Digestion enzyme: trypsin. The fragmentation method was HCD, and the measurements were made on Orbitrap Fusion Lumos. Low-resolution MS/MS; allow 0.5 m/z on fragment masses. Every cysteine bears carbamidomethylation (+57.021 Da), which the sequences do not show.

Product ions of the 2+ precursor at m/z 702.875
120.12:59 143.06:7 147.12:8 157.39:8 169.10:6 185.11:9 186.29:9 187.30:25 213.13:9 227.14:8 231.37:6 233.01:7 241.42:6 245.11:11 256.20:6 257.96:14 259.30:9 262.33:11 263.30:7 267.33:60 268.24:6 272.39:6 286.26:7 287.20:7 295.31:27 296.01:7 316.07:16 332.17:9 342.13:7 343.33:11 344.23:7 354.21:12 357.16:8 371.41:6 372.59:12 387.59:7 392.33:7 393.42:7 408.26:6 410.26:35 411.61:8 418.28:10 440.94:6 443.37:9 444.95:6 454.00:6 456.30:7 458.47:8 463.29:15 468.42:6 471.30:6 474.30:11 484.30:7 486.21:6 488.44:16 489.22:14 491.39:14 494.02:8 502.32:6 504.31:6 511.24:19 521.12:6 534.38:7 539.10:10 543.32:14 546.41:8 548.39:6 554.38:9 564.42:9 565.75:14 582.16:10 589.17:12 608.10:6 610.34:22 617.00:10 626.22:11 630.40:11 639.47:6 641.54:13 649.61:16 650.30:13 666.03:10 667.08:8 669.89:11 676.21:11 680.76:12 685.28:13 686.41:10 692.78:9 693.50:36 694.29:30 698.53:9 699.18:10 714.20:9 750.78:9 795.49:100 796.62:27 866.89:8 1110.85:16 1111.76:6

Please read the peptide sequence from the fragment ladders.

The precursor m/z of 702.875 at charge 2+ translates to a neutral mass of 1403.735 Da.

From the C-terminus, the y series, with water plus one proton (19.018) as its origin:
y1 147.12: +128.10 = K/Q
y2 262.33: +115.21 = D
y4 488.44: +226.11 = a gap, perhaps E + P, or L/I + L/I
y6 698.53: +210.09 = a gap, perhaps L/I + P
y7 795.49: +96.96 = P
y(n) 1110.85: +315.36 = a gap, perhaps E + W
What is left from the last y ion to MH+: 293.89 = a gap, perhaps F + F, or F + M(+15.99), or M + Y, or M(+15.99) + M(+15.99)

b-ion series, N-terminus onward, starting at 1.007 (a proton):
b2 295.31: +294.30 = a gap, perhaps F + F, or F + M(+15.99), or M + Y, or M(+15.99) + M(+15.99)
b3 410.26: +114.95 = D
b5 610.34: +200.08 = a gap, perhaps A + E, or L/I + S, or T + V

Combined: {294.30}D{200.08}P{210.09}{226.11}D(K/Q). These steps give only the mass of each gap.

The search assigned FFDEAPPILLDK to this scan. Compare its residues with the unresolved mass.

- FF: calculated 294.137, observed 294.30
- EA: calculated 200.080, observed 200.08
- PI: calculated 210.137, observed 210.09
- LL: calculated 226.168, observed 226.11
Peptide mass: 1403.734 Da (calculated).

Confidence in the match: 0.99
Identified fragments: 147.12 = y1; 262.33 = y2; 488.44 = y4; 698.53 = y6; 795.49 = y7; 1110.85 = y10; 295.31 = b2; 410.26 = b3; 610.34 = b5; 471.30 = y4-NH3; 392.33 = b3-H2O; 267.33 = a2; 511.24 = a4; 693.50 = prec-H2O++; 796.62 = y7 isotope; 1111.76 = y10 isotope